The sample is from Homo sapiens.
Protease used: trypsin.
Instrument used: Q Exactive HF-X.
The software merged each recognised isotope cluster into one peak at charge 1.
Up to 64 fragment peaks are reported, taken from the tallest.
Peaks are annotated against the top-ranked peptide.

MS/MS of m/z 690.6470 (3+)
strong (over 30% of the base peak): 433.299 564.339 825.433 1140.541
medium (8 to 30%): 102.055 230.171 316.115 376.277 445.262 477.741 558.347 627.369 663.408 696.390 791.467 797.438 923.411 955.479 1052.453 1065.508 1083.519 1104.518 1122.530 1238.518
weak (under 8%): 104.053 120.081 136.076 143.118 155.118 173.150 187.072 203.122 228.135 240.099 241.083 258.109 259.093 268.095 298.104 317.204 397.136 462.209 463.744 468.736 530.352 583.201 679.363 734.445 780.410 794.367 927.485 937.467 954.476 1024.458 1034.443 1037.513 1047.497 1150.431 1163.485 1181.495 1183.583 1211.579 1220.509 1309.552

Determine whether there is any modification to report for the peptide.
Yes. The peptide carries the following: a TMT 6/10/11-plex tag on the N-terminus, phosphorylation on S4, phosphorylation on S5 and a TMT 6/10/11-plex tag on K14.

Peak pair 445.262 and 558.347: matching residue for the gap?
A gap of 113.085 fits leucine or isoleucine (L/I), residue mass 113.084.

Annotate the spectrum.
y1 +K[TMT6plex]	376.277
y2 +G	433.299
y3 +M	564.339
y4 +V	663.408
y5 +A	734.445
y6 +G	791.467
b1 +[TMT6plex]-S	317.204
b2 +Q	445.262
b3 +L	558.347
b7	1150.431
b4-H3PO4	627.369
b5-H3PO4	794.367
b6-H3PO4	923.411
b7-H3PO4	1052.453
b8-H3PO4	1181.495
b9-H3PO4	1238.518
b10-H3PO4	1309.552
a3	530.352
internal EG	187.072
internal GAV	228.135
internal EGA-H2O	240.099
internal EE-H2O	241.083
internal EGA	258.109
internal EE	259.093
internal EEG-H2O	298.104
internal EEG	316.115
imm(E)	102.055
imm(M)	104.053
whole tag	230.171

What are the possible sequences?
[TMT6plex]-SQLS[Phospho]S[Phospho]EEEGAVMGK[TMT6plex] [99%]

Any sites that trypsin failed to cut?
Zero.

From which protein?
Centrosomal protein of 162 kDa (CEP162, Q5TB80), residues 471 to 484.

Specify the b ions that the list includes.
b1, b2, b3 and b7.

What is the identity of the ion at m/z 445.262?
It is b2 at m/z 445.262: the first 2 residues (SQ), charge 1+.